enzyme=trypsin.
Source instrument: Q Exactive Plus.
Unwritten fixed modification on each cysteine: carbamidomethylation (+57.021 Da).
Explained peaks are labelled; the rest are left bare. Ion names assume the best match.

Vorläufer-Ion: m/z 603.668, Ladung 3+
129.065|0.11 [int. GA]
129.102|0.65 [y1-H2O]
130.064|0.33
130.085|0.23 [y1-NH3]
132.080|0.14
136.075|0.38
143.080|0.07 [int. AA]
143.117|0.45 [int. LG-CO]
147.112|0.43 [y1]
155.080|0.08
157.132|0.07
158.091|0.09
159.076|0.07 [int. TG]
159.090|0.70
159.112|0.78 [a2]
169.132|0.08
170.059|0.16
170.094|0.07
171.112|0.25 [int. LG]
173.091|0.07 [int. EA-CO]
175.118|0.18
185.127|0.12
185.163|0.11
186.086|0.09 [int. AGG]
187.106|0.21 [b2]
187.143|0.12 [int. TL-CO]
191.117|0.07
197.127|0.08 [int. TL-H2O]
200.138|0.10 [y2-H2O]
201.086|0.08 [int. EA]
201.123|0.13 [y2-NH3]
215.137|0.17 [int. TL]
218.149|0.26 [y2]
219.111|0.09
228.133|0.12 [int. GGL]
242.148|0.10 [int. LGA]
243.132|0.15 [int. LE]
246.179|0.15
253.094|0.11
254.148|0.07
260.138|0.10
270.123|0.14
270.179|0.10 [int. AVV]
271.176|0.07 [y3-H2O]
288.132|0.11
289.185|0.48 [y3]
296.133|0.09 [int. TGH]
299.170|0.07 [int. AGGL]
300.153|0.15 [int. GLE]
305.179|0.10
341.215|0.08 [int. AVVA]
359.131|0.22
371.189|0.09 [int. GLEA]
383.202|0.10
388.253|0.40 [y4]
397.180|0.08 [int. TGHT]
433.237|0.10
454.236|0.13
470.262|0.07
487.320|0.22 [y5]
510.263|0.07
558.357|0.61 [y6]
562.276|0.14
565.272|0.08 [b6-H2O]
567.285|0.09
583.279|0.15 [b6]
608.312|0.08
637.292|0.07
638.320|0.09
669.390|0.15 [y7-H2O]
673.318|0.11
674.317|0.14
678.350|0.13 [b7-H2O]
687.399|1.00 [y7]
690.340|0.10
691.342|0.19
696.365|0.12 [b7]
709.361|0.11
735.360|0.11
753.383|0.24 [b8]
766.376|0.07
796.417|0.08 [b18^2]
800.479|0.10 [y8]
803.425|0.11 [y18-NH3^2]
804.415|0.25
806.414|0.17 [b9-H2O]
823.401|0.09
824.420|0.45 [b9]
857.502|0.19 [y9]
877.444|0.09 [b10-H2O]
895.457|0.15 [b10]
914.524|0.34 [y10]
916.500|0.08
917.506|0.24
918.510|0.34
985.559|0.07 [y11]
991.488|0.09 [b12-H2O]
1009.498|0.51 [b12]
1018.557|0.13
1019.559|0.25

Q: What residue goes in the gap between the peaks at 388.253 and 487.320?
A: The spacing comes out at 99.067. That corresponds to valine (V), residue mass 99.068.

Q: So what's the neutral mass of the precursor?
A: From (m/z − 1.00728) × 3 we get 1807.982 Da.

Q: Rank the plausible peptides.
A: SVTGHTLGAAGGLEAVVAAK, probability 0.99

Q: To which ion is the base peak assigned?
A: The annotation at m/z 687.399 is y7, which stands for the last 7 residues (EAVVAAK), charge 1+.